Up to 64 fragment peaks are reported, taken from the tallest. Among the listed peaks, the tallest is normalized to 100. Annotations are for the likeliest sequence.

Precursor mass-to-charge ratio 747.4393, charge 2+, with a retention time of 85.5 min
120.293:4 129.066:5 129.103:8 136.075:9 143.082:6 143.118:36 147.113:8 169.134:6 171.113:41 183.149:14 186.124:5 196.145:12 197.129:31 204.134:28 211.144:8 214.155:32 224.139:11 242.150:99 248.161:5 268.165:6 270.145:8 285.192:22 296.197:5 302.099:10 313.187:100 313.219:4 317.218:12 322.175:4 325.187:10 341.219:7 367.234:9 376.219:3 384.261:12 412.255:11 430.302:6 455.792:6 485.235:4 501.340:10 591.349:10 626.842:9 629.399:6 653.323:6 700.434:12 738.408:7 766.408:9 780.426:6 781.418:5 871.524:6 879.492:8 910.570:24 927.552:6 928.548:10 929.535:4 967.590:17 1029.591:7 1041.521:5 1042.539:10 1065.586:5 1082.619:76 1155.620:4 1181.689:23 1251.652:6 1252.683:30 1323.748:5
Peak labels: 313.187 (b4); 242.150 (b3); 1082.619 (y11); 171.113 (b2); 143.118 (a2); 214.155 (a3); 204.134 (y2); 910.570 (y9); 1181.689 (y12); 285.192 (a4); 967.590 (y10); 183.149 (int(PI-CO)); 700.434 (y7); 384.261 (a5); 317.218 (y3); 412.255 (b5); 224.139 (b3-H2O); 501.340 (y5); 591.349 (y12²⁺); 211.144 (int(PI)); 147.113 (y1); 129.103 (y1-H2O); 341.219 (int(VAAV)); 629.399 (y6); 430.302 (y4); 455.792 (y9²⁺); 268.165 (int(GPI)); 143.082 (int(AA)); 186.124 (y2-H2O); 1065.586 (y11-NH3)
Proposed peptides:
  AVAAVN(deam)GPIAQALIGK, 0.99
Elemental formula: C67H116N18O20; Share of listed intensity explained: 71%; Bonds covered: 13 of 15; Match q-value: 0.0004; Protein's organism: Escherichia coli; Neutral mass: 1492.864 Da; Residues the ladder does not order: A1-V2, P8-I9

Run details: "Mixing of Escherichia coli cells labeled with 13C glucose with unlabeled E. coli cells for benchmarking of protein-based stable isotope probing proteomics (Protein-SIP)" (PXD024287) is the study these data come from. This one is from Escherichia coli. Benchmark for protein-based stable isotope probing (Protein-SIP) algorithms. Escherichia coli was grown to near-complete labeling on M9 glucose in which 1% or 10% of the glucose was single-carbon (13C2) or fully labeled (13C1-6) 13C glucose, in triplicate cultures. Labeled cells were then mixed with unlabeled cells at fixed ratios (50% to 99% unlabeled) to test quantification of partial labeling. Conditions of this sample: strain: K-12; material: cell pellet; medium: M9 minimal medium with glucose. Enzymatic digestion was performed using trypsin. The instrument was Q Exactive Plus, and the fragmentation method was HCD.